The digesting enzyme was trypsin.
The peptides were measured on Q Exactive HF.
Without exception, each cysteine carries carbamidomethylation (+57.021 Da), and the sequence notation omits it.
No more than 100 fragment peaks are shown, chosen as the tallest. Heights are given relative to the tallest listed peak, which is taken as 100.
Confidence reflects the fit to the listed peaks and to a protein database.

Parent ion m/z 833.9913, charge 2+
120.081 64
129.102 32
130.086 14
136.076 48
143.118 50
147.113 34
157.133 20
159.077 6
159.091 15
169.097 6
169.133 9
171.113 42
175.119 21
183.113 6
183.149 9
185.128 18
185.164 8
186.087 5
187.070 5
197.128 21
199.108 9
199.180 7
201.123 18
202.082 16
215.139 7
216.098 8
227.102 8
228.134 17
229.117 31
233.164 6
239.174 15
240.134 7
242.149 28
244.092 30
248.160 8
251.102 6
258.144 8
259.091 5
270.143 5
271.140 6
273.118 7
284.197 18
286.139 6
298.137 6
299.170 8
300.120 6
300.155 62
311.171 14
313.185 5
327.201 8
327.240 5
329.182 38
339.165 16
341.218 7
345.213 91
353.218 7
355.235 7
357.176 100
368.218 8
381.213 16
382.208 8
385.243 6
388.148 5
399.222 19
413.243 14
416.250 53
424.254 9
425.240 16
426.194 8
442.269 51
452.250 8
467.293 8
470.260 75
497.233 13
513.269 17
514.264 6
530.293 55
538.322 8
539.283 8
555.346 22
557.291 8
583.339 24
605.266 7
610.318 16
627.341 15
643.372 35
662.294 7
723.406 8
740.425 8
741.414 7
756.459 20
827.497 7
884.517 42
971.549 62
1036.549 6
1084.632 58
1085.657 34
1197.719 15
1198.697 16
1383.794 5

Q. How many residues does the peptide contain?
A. Peptide length = 17 residues.

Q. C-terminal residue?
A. K, lysine.

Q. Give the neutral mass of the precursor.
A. The m/z less the proton mass (1.00728), all multiplied by 2, is 1665.968 Da.

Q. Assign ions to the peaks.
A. 147.113 = y1 +K | 248.160 = y2 +T | 345.213 = y3 +P | 416.250 = y4 +A | 530.293 = y5 +N | 643.372 = y6 +L | 756.459 = y7 +I | 827.497 = y8 +A | 884.517 = y9 +G | 971.549 = y10 +S | 1084.632 = y11 +L | 1197.719 = y12 +I | 171.113 = b2 +GI | 284.197 = b3 +I | 399.222 = b4 +D | 470.260 = b5 +A | 583.339 = b6 +I | 129.102 = y1-H2O | 130.086 = y1-NH3 | 327.201 = y3-H2O | 513.269 = y5-NH3 | 740.425 = y15-NH3^2 | 381.213 = b4-H2O | 452.250 = b5-H2O | 143.118 = a2 | 555.346 = a6 | 157.133 = int. AI-CO | 159.077 = int. DA-CO | 169.097 = int. AP | 183.113 = int. LS-H2O | 185.128 = int. AI | 186.087 = int. NA | 187.070 = int. DA | 199.108 = int. PT | 201.123 = int. LS | 216.098 = int. SGA | 228.134 = int. LN | 229.117 = int. ID | 240.134 = int. LSG-H2O | 242.149 = int. GAI | 258.144 = int. LSG | 270.143 = int. APT | 299.170 = int. LNA | 300.155 = int. IDA | 329.182 = int. LSGA | 341.218 = int. ILN | 355.235 = int. GAIL | 385.243 = int. AILS

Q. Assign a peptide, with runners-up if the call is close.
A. GIIDAILSGAILNAPTK
Estimated confidence: 99%